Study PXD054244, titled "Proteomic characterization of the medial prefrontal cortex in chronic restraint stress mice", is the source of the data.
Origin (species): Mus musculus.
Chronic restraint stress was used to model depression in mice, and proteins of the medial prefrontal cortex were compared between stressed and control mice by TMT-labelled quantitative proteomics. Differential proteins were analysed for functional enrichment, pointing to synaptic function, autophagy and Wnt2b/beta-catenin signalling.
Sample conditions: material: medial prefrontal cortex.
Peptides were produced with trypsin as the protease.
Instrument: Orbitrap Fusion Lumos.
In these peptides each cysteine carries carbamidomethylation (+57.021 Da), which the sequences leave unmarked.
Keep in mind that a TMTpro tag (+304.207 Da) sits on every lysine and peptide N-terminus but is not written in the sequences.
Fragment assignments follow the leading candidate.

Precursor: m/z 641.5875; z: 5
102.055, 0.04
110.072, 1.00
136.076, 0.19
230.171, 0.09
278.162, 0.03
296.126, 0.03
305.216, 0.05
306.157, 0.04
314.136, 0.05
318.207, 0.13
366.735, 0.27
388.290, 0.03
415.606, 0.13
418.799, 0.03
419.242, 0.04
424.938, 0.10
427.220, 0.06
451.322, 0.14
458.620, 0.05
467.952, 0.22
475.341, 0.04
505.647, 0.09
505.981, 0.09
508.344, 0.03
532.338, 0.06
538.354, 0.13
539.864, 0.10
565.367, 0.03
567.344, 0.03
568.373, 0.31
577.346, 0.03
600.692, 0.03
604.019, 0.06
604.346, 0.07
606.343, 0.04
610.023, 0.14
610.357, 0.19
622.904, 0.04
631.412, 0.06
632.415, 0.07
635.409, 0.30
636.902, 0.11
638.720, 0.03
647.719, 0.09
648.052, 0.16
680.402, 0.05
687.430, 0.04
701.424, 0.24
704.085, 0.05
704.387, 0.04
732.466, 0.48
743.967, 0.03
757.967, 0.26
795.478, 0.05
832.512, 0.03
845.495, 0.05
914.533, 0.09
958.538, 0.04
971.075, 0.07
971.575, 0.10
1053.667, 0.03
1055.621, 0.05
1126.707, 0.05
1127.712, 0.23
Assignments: 102.055 is Imm-E | 110.072 is Imm-H | 296.126 is int(PSE-H2O) | 305.216 is cleaved tag | 306.157 is int(PAH) | 314.136 is int(PSE) | 318.207 is y3^2+ | 366.735 is y4^2+ | 418.799 is b2^2+ | 419.242 is int(LPAH) | 424.938 is b6^3+ | 427.220 is int(ELPS) | 451.322 is y1 | 467.952 is b7^3+ | 475.341 is b3^2+ | 505.647 is b8^3+ | 505.981 is b8^3+ isotope | 538.354 is y2 | 539.864 is b4^2+ | 568.373 is b5^2+ | 610.023 is b11^3+ | 610.357 is b11^3+ isotope | 635.409 is y3 | 636.902 is b6^2+ | 647.719 is b12^3+ | 648.052 is b12^3+ isotope | 701.424 is b7^2+ | 732.466 is y4 | 757.967 is b8^2+ | 845.495 is y13^2+ | 914.533 is b11^2+ | 971.075 is b12^2+ | 971.575 is b12^2+ isotope
Rank 1: VKLEGHELPSELPAHLLPPSK
Chance of being right: 0.99
Modified residues: only the fixed ones
Cleavages seen: 13 of 20
Species: Mus musculus
Observed mass: 3202.901 Da
Stretches of unproven order: V1-K2, P9-E11, P13-L17